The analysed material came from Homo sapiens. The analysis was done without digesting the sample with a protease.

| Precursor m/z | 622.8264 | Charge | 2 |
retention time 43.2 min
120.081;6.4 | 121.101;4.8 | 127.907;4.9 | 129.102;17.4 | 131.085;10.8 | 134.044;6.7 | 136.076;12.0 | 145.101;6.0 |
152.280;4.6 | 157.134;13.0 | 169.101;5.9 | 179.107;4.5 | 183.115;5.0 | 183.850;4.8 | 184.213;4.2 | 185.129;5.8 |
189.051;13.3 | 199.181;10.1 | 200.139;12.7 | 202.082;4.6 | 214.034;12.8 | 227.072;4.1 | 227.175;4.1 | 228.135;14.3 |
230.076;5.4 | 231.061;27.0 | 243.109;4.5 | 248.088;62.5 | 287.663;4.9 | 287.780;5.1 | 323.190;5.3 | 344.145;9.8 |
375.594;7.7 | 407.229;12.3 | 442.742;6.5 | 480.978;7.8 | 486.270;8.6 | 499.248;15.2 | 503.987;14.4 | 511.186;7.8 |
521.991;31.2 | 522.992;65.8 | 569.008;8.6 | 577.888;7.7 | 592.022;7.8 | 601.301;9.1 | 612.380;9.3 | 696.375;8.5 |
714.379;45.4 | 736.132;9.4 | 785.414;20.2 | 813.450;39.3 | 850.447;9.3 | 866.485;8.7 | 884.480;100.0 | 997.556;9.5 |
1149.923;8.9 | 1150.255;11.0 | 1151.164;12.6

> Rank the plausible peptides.
* NSGKVDIVAIND (prob. 0.99)

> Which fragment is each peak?
y1 at 134.044, int(AI-CO) at 157.134, int(AI) at 185.129, int(IN-CO) at 200.139, b2 at 202.082, int(IN) at 228.135, y2-H2O at 230.076, y2-NH3 at 231.061, y2 at 248.088, y3-NH3 at 344.145, b8²⁺ at 407.229, b9²⁺ at 442.742, b5 at 486.270, b6 at 601.301, b7-H2O at 696.375, b7 at 714.379, b8 at 813.450, b9-H2O at 866.485, b9 at 884.480, b10 at 997.556

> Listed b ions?
b2, b5, b6, b7, b8, b9 and b10.

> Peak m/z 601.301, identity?
That's b6 at m/z 601.301, in other words the first 6 residues (NSGKVD), charge 1+.

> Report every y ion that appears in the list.
y1 and y2.

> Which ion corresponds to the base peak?
Assignment for m/z 884.480: b9, i.e. the first 9 residues (NSGKVDIVA), charge 1+.